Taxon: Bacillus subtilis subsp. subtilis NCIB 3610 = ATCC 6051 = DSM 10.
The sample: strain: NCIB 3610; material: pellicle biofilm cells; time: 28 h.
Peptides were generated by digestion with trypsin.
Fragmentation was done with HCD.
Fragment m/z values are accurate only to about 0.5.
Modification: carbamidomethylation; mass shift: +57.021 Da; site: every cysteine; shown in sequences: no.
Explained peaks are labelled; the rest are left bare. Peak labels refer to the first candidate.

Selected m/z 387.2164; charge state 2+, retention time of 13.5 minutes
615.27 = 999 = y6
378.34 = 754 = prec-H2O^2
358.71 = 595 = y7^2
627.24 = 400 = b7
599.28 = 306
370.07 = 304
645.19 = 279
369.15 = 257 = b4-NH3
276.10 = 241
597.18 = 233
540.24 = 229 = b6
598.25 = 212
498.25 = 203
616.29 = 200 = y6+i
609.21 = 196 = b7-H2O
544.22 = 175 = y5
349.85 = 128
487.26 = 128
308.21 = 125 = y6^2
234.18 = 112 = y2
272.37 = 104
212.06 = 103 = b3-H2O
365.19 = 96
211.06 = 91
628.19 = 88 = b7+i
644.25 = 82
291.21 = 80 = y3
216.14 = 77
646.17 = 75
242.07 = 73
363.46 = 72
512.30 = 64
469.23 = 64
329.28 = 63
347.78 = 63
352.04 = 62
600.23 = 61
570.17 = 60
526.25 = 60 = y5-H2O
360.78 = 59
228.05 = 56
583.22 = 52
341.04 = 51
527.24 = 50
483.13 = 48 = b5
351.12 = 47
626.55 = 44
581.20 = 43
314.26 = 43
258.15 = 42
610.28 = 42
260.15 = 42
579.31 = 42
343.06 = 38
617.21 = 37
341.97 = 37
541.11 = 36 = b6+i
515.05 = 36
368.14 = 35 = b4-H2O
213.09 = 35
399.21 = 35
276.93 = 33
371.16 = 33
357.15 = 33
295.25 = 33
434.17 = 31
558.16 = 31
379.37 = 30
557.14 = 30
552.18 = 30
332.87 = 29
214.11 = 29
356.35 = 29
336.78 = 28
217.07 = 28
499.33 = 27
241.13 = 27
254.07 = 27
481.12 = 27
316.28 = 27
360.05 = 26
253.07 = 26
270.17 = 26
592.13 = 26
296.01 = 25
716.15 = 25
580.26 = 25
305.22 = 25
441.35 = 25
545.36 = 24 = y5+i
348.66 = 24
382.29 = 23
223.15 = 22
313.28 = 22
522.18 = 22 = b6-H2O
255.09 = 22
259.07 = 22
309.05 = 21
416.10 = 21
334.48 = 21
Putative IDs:
1. GTARPGSK - 0.95
PTMs: none; Calculated monoisotopic mass: 772.4192 Da; Precursor mass error: -1.2 ppm; Matched intensity: 48%; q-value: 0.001; Source protein: Repressor Rok (rok, O34857); Position in protein: 109-116; Protein's organism: Bacillus subtilis; Measured neutral mass: 772.418 Da; Order taken from the database: R4-P5